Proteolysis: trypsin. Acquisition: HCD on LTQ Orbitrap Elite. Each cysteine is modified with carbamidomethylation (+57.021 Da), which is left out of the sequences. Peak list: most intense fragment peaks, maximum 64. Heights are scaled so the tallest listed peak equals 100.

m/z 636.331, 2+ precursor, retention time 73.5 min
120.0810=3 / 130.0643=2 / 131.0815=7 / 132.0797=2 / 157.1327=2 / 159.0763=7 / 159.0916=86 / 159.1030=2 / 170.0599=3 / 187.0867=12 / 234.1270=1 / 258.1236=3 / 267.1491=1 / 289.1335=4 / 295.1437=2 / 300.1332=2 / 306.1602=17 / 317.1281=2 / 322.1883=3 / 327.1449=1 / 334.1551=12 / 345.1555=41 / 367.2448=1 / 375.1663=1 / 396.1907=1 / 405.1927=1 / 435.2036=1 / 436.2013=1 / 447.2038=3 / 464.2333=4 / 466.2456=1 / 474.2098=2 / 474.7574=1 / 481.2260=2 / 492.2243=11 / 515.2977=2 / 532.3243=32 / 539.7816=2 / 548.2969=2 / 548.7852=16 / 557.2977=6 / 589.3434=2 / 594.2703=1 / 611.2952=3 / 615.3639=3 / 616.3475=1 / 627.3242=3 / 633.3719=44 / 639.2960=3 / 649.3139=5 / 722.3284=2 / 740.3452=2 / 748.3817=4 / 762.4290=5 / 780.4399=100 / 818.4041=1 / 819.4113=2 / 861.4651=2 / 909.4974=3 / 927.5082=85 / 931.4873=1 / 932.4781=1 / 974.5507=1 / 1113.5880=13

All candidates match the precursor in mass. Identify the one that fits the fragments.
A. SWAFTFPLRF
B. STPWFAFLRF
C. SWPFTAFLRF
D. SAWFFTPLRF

Option D. Totals of matched b and y ions: 7 for A, 1 for B, 1 for C and 12 for D.

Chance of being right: 99%
Annotated peaks: Imm-F at 120.0810 | a2 at 131.0815 | b2 at 159.0763 | Imm-W at 159.0916 | internal AW at 258.1236 | internal FF-CO at 267.1491 | internal FF at 295.1437 | internal WF-CO at 306.1602 | y2 at 322.1883 | b3-H2O at 327.1449 | internal WF at 334.1551 | b3 at 345.1555 | internal PLR at 367.2448 | internal FFT at 396.1907 | internal AWF at 405.1927 | b4-H2O at 474.2098 | internal WFF at 481.2260 | b4 at 492.2243 | y4-NH3 at 515.2977 | y4 at 532.3243 | y8-H2O++ at 548.2969 | y8-NH3++ at 548.7852 | y8++ at 557.2977 | a5 at 611.2952 | y5-H2O at 615.3639 | y5-NH3 at 616.3475 | precursor-H2O++ at 627.3242 | y5 at 633.3719 | b5 at 639.2960 | b6-H2O at 722.3284 | b6 at 740.3452 | y6-H2O at 762.4290 | y6 at 780.4399 | y7-H2O at 909.4974 | y7 at 927.5082 | y8 at 1113.5880